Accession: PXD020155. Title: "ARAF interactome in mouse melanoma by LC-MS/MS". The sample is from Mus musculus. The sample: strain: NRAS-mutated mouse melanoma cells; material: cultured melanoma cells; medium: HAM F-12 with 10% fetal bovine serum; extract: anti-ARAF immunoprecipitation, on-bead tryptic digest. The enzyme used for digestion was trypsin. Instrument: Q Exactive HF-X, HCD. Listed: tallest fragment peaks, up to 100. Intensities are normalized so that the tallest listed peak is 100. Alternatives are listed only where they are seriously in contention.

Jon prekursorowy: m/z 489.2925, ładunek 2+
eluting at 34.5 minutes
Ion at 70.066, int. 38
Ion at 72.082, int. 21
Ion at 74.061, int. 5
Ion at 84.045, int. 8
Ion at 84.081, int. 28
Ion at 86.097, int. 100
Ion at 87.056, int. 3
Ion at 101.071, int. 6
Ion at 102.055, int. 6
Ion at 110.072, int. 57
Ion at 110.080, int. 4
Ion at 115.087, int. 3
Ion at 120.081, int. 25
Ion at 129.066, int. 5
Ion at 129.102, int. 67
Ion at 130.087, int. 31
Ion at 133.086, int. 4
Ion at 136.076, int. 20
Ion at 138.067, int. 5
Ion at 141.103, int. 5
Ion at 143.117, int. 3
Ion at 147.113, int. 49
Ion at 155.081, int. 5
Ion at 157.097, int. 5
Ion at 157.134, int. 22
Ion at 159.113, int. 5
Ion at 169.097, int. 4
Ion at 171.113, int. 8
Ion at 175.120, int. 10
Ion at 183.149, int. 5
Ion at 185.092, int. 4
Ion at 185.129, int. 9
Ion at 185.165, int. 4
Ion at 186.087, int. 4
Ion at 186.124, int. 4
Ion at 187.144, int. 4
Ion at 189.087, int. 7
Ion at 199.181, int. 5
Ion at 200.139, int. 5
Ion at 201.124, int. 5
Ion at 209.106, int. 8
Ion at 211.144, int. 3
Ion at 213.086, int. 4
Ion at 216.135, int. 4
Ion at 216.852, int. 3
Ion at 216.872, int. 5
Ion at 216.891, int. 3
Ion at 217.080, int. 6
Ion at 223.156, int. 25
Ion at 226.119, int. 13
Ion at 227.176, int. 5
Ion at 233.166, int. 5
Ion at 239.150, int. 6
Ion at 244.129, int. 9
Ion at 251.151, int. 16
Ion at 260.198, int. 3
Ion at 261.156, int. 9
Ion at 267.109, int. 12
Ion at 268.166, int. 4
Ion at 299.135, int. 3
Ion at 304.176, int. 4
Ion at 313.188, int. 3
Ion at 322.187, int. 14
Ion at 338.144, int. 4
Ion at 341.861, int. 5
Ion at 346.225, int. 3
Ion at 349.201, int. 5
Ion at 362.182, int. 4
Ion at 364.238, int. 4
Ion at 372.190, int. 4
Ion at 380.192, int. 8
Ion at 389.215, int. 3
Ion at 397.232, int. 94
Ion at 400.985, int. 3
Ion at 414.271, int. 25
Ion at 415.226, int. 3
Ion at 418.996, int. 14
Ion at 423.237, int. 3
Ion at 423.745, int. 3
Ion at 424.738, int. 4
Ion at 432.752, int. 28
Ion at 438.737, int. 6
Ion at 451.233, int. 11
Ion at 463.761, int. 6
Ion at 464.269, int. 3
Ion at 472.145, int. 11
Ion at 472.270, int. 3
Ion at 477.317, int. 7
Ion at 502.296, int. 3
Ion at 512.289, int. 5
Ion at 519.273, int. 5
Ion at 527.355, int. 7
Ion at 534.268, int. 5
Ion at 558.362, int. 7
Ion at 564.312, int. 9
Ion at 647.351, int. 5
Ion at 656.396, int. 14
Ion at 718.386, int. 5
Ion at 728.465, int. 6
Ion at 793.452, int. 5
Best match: LAHELPGIK
Estimated confidence: 99%
Molecular formula: C45H76N12O12
Calculated monoisotopic mass: 976.5706 Da
Error: -0.1 ppm
Intensity explained: 64%
Bond coverage: 7 of 8
Source protein: Deoxynucleotidyltransferase terminal-interacting protein 1 (Dnttip1, Q99LB0)
Location: 139-147
Organism: Mus musculus
Neutral mass: 976.570 Da
Order taken from the database: P6-G7
Fragment matches: 147.11 [y_1+ +K]; 260.20 [y_2+ +I]; 414.27 [y_4+ +PG]; 527.36 [y_5+ +L]; 656.40 [y_6+ +E]; 793.45 [y_7+ +H]; 397.23 [y_7++]; 432.75 [y_8++ +A]; 185.13 [b_2+ +LA]; 322.19 [b_3+ +H]; 451.23 [b_4+ +E]; 226.12 [b_4++]; 564.31 [b_5+ +L]; 718.39 [b_7+ +PG]; 129.10 [y_1-H2O+]; 130.09 [y_1-NH3+]; 423.75 [y_8-H2O++]; 304.18 [b_3-H2O+]; 157.13 [a_2+]; 423.24 [a_4+]; 143.12 [GI-CO internal]; 155.08 [PG internal]; 171.11 [GI internal]; 183.15 [LP-CO internal]; 211.14 [LP internal]; 267.11 [HE internal]; 268.17 [LPG internal]; 338.14 [AHE internal]; 362.18 [HEL-H2O internal]; 380.19 [HEL internal]; 70.07 [imm P]; 84.05 [imm E-H2O]; 84.08 [imm K-NH3]; 86.10 [imm L/I]; 102.06 [imm E]; 110.07 [imm H]